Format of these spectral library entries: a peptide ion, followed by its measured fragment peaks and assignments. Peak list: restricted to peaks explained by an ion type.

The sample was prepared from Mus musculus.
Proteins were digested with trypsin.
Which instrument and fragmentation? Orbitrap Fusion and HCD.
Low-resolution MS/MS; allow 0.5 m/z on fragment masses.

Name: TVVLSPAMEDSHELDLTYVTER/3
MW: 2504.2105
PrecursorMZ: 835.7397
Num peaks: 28
173.13 56 a2
201.07 75 b2
272.18 11 a3
300.21 35 b3
405.21 7 y3
413.31 8 b4
486.26 7 y4-H2O
500.47 7 b5
504.35 6 y4
698.42 8 y18+++
789.45 9 y13++
881.54 22 y7
882.71 16 y7 M+1
919.46 24 y15++
994.46 18 y17-H2O++
996.49 16 y8
997.68 12 y8 M+1
1003.58 100 y17++
1047.13 70 y18++
1103.63 45 y19++
1109.62 19 y9
1153.24 38 y20++
1238.68 12 y10
1239.68 6 y10 M+1
1375.65 9 y11
1376.81 7 y11 M+1
1462.89 3 y12
1706.83 1 y14
Confidence: almost certain, 99%

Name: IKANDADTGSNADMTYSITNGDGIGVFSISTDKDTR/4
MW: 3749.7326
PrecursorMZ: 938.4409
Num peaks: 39
136.12 11 immonium Y
175.12 3 y1
242.28 4 b2
276.18 29 y2
391.32 3 y3
427.38 3 b4
519.34 3 y4
542.35 6 b5
544.44 4 b11++
579.91 4 b12++
637.33 16 b13++
663.49 8 y12++
728.35 7 b7
753.53 11 b15++
822.48 12 y7
834.71 32 y16++ or b16++
869.63 23 b17-H2O++ or b9-NH3
891.66 37 y17++
942.20 100 y18++
998.67 43 y19++
1022.55 10 y9
1023.60 8 y9 M+1
1033.67 16 b20-H2O++ or y20-NH3++
1042.26 78 y20++
1123.80 47 y21++
1169.56 12 y10
1174.33 23 y22++
1239.73 6 y23++
1273.57 9 b13
1274.48 6 b13 M+1
1297.38 6 y24++
1325.66 9 y12
1326.60 5 y12 M+1
1332.76 3 y25++
1404.56 4 b14
1495.80 2 y14
1505.68 4 b15
1506.65 3 b15 M+1
1668.73 1 b16
Confidence: almost certain, 99%